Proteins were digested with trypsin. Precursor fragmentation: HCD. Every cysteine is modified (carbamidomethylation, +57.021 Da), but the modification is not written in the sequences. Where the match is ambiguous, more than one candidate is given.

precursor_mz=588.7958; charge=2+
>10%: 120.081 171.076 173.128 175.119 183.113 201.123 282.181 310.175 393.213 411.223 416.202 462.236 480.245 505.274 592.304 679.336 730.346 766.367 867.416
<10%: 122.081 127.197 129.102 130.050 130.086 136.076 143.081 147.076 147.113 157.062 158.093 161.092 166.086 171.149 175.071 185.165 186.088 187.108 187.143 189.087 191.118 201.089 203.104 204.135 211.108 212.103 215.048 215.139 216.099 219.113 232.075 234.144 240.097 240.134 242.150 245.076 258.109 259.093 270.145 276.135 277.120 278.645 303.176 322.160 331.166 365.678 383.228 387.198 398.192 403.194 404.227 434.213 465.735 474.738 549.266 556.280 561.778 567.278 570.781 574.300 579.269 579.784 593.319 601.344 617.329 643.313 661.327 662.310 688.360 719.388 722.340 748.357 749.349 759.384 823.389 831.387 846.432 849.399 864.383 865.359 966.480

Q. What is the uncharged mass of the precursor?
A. It comes to 1175.577 Da, via (m/z − 1.00728) × 2.

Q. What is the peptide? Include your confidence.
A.
1. [Gln->pyro-Glu]-QVVTSSSTTQR | 0.99

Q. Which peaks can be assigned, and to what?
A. y1 = 175.119, y2 = 303.176, y3 = 404.227, y4 = 505.274, y5 = 592.304, y6 = 679.336, y7 = 766.367, y8 = 867.416, y8++ = 434.213, y9 = 966.480, b2 = 211.108, b3 = 310.175, b4 = 411.223, y1-NH3 = 158.093, y3-NH3 = 387.198, y6-H2O = 661.327, y6-NH3 = 662.310, y6-H2O++ = 331.166, y7-H2O = 748.357, y8-H2O = 849.399, y9-H2O++ = 474.738, b4-H2O = 393.213, b5-H2O = 480.245, b6-H2O = 567.278, a2 = 183.113, a3 = 282.181, a4 = 383.228, int(SS-CO) = 147.076, int(SS-H2O) = 157.062, int(TS-CO) = 161.092, int(TS-H2O) = 171.076, int(VT-CO) = 173.128, int(SS) = 175.071, int(TS) = 189.087, int(VT) = 201.123, int(TT) = 203.104

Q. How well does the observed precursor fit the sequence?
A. With a calculated m/z of 588.7964, the error comes to -1.0 ppm.

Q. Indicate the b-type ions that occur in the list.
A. b2, b3 and b4.